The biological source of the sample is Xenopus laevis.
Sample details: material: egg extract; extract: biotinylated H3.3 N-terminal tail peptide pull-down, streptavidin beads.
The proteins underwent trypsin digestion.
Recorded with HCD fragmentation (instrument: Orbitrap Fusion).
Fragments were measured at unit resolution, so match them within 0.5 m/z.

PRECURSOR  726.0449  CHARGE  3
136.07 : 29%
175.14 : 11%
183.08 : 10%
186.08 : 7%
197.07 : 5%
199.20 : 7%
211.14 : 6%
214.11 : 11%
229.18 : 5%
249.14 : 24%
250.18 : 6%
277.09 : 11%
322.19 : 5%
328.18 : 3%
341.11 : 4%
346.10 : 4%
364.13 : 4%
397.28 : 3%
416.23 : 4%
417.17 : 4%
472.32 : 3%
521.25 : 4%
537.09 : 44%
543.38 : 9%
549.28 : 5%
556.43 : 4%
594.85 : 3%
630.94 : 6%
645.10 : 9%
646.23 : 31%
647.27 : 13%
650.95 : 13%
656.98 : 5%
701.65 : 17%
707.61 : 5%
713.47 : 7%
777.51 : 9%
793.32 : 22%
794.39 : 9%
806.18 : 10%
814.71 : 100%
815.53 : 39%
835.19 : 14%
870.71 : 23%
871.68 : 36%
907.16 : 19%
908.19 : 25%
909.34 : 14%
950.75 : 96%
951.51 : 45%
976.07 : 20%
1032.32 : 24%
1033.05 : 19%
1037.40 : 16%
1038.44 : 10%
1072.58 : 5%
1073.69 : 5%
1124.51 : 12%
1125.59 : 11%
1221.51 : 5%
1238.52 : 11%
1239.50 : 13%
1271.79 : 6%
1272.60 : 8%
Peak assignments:
y1+ +R 175.14
y9+ 1072.58
y9++ 537.09
y11++ +TD 645.10
y14++ +PEL 814.71
y14+++ 543.38
y15++ +N 871.68
y16++ +A 907.16
y17++ +S 950.75
y18++ +Y 1032.32
b2+ +IY 277.09
b3+ +S 364.13
b5+ +AN 549.28
b3-H2O+ 346.10
b12-NH3+ 1272.60
a2+ 249.14
a5+ 521.25
y5+ or b6+ 646.23
y12++ or b13++ 701.65
immonium Y 136.07
Best match: IYSANPELTDGQIQAMLRR
Certainty: confident, 99%
Modifications: none; Elemental formula: C93H154N28O30S; Theoretical neutral mass: 2175.1106 Da; Error: +1.0 ppm; Explained intensity: 51%; Backbone bonds with an ion: 8 of 18; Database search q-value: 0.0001; Protein match: acetyl-CoA carboxylase (acaca.S, A0A1L8H7I7); Position in protein: 2234-2252